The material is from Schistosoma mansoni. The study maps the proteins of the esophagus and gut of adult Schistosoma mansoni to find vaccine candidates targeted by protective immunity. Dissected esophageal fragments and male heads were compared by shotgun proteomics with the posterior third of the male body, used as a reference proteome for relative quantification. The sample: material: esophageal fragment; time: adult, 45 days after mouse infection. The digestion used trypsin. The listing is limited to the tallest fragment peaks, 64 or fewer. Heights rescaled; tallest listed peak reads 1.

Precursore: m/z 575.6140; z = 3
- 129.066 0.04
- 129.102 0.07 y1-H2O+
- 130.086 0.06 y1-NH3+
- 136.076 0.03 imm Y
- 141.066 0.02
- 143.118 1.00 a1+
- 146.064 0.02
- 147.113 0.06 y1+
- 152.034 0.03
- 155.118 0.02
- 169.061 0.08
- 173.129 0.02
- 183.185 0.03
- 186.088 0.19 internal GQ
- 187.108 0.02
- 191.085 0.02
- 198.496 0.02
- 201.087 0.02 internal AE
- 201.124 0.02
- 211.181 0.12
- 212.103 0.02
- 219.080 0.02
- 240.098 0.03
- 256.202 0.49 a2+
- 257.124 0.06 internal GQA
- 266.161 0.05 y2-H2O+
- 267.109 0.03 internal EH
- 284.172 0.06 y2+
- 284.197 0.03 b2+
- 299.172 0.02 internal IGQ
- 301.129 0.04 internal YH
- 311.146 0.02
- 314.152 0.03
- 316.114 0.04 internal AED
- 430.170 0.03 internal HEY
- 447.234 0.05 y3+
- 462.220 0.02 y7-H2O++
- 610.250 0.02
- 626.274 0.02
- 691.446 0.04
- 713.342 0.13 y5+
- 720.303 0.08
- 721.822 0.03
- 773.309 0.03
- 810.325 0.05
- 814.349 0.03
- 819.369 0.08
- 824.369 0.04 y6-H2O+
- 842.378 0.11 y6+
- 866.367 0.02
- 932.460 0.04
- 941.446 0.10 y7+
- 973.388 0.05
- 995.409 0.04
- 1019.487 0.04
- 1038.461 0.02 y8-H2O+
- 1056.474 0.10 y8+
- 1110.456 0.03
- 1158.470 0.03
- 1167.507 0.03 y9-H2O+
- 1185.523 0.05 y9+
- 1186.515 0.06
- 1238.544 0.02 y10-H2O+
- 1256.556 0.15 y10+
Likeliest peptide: [Carbamidomethyl]-LIGQAEDVEHEYHK
How sure: favoured
Precursor neutral mass: 1723.820 Da